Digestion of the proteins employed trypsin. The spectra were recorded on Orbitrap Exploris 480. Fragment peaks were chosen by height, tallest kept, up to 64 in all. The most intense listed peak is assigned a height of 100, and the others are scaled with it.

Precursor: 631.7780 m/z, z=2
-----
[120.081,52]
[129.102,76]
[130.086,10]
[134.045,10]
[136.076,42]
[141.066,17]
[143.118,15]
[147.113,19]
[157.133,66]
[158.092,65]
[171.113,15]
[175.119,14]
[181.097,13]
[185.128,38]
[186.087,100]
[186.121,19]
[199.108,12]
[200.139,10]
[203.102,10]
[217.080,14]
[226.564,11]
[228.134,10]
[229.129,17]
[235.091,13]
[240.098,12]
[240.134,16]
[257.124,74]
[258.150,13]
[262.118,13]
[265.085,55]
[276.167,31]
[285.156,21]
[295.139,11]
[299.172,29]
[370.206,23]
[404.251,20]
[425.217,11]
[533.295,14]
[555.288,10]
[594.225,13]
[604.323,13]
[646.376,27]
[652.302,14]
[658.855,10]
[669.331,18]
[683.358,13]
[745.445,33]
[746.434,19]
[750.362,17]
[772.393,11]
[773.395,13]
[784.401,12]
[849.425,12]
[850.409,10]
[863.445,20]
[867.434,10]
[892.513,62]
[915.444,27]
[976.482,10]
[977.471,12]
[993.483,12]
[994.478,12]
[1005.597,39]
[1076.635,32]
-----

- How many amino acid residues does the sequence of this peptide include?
  Its length is 12 residues.

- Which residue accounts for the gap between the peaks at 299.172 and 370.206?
  The step is 71.034; alanine (A) has residue mass 71.037 and matches it.

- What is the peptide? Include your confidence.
  AINAGQNPTMMD 99%

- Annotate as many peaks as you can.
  {"y1": 134.045, "y2": 265.085, "y5": 594.225, "b2": 185.128, "b3": 299.172, "b4": 370.206, "b6": 555.288, "b7": 669.331, "b9": 867.434, "b7-NH3": 652.302, "b9-H2O": 849.425, "b9-NH3": 850.409, "a2": 157.133, "internal-AGQ": 257.124}

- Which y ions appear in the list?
  y1, y2 and y5.

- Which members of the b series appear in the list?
  b2, b3, b4, b6, b7 and b9.

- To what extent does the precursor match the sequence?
  theoretical_mz=631.7788; error=-1.3 ppm.

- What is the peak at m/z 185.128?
  That's b2 at m/z 185.128, in other words the first 2 residues (AI), charge 1+.